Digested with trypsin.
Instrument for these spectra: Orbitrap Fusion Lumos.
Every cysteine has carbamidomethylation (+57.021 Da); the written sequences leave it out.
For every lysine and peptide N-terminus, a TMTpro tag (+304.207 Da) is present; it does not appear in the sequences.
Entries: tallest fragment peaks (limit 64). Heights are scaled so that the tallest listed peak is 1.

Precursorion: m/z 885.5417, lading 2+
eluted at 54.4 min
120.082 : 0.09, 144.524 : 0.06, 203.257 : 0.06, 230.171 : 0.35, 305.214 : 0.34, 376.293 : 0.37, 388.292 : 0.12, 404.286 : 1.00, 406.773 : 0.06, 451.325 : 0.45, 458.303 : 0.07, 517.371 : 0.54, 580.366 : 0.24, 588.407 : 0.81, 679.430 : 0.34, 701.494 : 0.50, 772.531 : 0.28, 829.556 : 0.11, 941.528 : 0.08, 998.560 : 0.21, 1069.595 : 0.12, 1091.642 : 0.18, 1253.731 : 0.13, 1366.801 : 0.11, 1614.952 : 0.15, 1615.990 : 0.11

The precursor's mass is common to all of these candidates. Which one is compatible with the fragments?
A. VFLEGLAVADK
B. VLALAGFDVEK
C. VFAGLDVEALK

VLALAGFDVEK, option B. b and y ions with a match: 3 for A, 15 for B and 4 for C.

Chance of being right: 99%
What each peak is: 120.082 F immonium | 305.214 intact tag | 376.293 a1 | 404.286 b1 | 451.325 y1 | 517.371 b2 | 580.366 y2 | 588.407 b3 | 679.430 y3 | 701.494 b4 | 772.531 b5 | 829.556 b6 | 941.528 y5 | 998.560 y6 | 1069.595 y7 | 1091.642 b8 | 1253.731 y9 | 1366.801 y10